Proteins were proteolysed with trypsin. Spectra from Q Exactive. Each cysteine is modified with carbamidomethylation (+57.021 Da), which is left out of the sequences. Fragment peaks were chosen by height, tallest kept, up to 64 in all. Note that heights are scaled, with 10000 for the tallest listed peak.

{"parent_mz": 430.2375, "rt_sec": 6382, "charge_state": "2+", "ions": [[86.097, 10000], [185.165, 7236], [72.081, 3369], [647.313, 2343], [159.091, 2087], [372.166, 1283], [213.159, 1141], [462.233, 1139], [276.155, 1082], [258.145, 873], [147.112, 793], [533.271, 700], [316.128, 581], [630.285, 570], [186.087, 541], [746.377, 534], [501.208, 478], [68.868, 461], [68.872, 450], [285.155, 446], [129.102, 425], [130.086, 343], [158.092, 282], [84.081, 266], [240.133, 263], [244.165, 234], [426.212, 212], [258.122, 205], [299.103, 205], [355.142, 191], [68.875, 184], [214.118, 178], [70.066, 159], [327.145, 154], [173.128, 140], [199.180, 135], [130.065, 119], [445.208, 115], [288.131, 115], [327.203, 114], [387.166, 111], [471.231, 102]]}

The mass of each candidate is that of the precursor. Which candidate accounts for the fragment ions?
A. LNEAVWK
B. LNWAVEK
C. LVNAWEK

Select C (LVNAWEK).

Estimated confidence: 99%
Assigned peaks:
72.081  imm(V)
84.081  imm(K-NH3)
86.097  imm(L/I)
129.102  y1-H2O
130.086  y1-NH3
147.112  y1
158.092  int. NA-CO
159.091  imm(W)
185.165  a2
186.087  int. NA
213.159  b2
214.118  int. VN
258.122  int. AW
258.145  y2-H2O
276.155  y2
285.155  int. VNA
288.131  int. WE-CO
316.128  int. WE
327.203  b3
372.166  int. NAW
387.166  int. AWE
445.208  y3-NH3
462.233  y3
471.231  int. VNAW
501.208  int. NAWE
533.271  y4
630.285  y5-NH3
647.313  y5
746.377  y6